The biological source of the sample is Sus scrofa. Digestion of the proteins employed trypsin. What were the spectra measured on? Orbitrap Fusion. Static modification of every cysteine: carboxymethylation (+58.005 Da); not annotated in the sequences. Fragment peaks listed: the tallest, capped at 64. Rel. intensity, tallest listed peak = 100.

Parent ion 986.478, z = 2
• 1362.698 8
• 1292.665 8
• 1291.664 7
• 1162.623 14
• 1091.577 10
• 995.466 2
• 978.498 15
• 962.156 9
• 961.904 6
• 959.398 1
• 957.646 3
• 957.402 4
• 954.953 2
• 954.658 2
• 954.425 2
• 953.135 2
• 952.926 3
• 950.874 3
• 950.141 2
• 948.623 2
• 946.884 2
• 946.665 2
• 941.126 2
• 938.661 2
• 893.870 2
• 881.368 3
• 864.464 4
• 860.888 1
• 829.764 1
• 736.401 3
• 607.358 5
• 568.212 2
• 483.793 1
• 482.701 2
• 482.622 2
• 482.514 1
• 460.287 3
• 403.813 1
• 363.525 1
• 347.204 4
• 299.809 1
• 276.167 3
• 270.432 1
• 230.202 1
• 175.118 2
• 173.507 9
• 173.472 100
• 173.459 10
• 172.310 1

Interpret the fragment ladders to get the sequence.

Neutral mass 1970.941 Da (precursor m/z 986.478, 2+).

The y ladder begins at 19.018 (water plus a proton) and is read from the C-terminus:
y1 175.118: +156.100 = R
y2 276.167: +101.049 = T
y3 347.204: +71.037 = A
y4 460.287: +113.083 = L/I
y5 607.358: +147.071 = F
y6 736.401: +129.043 = E
y7 864.464: +128.063 = Q
y8 978.498: +114.034 = N
y9 1091.577: +113.079 = L/I
y10 1162.623: +71.046 = A
y11 1291.664: +129.041 = E
y12 1362.698: +71.034 = A
Difference between MH+ and the last y ion: 609.25 = unidentified residues

Partial sequence: [609.25]AEALNQEFLATR. Any L could be I.

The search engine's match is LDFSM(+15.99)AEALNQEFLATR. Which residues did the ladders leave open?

LDFSM(+15.99) weighs 609.247, for the gap of 609.25.
The peptide's calculated mass is 1970.941 Da.

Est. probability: 0.99
Assignments:
175.118 y1
276.167 y2
347.204 y3
460.287 y4
607.358 y5
736.401 y6
864.464 y7
881.368 b8
978.498 y8
1091.577 y9
1162.623 y10
1291.664 y11
1292.665 y11 iso1
1362.698 y12